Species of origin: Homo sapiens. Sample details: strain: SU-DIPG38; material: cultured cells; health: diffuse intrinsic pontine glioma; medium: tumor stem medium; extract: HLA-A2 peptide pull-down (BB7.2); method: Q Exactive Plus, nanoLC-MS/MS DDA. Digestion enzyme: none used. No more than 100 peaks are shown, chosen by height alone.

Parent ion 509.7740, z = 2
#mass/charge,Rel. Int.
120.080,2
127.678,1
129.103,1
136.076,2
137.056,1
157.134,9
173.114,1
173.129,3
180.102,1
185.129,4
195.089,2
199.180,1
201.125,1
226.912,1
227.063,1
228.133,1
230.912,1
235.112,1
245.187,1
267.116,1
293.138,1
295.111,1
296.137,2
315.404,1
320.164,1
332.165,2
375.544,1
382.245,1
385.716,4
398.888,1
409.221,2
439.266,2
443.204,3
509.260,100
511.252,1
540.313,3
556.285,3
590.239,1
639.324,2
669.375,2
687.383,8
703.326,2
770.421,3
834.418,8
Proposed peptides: {"ALM[+15.9949]FTGHLL": "99%"}
Mods: oxidation on M3; Molecular formula: C47H75N11O12S; Explained intensity: 29%; Bonds covered: 6 of 8; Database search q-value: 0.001; From protein: Dermatan-sulfate epimerase-like protein (DSEL, Q8IZU8); Location: 2-10; Order not shown by the fragments: A1-L2
Annotated peaks: 120.080 [Imm-F] | 157.134 [a2] | 185.129 [b2] | 195.089 [int(GH)] | 245.187 [y2] | 267.116 [int(M[+15.9949]F-CO)] | 295.111 [int(M[+15.9949]F)] | 296.137 [int(TGH)] | 332.165 [b3] | 382.245 [y3] | 409.221 [int(TGHL)] | 439.266 [y4] | 443.204 [int(FTGH)] | 540.313 [y5] | 669.375 [y6-H2O] | 687.383 [y6] | 770.421 [y7-CH4SO] | 834.418 [y7]